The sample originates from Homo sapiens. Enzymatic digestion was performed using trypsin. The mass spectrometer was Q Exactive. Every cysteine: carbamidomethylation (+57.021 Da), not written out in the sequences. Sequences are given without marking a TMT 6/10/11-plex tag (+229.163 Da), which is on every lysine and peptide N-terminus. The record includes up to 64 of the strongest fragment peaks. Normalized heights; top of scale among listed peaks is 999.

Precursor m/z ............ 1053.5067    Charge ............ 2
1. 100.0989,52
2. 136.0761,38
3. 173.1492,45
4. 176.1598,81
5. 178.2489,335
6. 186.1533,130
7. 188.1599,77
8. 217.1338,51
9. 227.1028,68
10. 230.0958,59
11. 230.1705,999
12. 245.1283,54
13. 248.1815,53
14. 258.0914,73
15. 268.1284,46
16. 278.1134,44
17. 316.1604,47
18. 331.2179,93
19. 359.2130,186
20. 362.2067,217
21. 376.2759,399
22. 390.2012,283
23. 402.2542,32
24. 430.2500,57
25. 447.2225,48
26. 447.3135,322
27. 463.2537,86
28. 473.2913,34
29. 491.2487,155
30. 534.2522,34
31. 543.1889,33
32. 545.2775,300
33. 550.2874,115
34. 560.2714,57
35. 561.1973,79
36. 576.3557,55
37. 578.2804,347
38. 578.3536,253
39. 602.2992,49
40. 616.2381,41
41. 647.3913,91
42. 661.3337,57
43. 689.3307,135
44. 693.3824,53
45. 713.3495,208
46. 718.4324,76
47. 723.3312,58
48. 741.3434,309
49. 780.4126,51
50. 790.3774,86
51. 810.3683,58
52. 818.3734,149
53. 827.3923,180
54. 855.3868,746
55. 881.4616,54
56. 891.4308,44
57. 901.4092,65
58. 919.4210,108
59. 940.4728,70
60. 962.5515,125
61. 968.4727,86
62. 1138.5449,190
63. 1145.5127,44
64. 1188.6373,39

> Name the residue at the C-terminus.
That is lysine (K).

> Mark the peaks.
136.0761	immonium Y
230.0958	int(PC-CO)
230.1705	cleaved tag
258.0914	int(PC)
278.1134	int(YN)
362.2067	a1
376.2759	y1
390.2012	b1
447.3135	y2
463.2537	a2
491.2487	b2
550.2874	a3
560.2714	b3-H2O
561.1973	int(PCTSD)
578.2804	b3
578.3536	y3
693.3824	y4
713.3495	a4
723.3312	b4-H2O
741.3434	b4
780.4126	y5
827.3923	a5
855.3868	b5
881.4616	y6
940.4728	a6
968.4727	b6
1138.5449	y8

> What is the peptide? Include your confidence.
CTSYNIPCTSDMAK
Posterior probability: 99%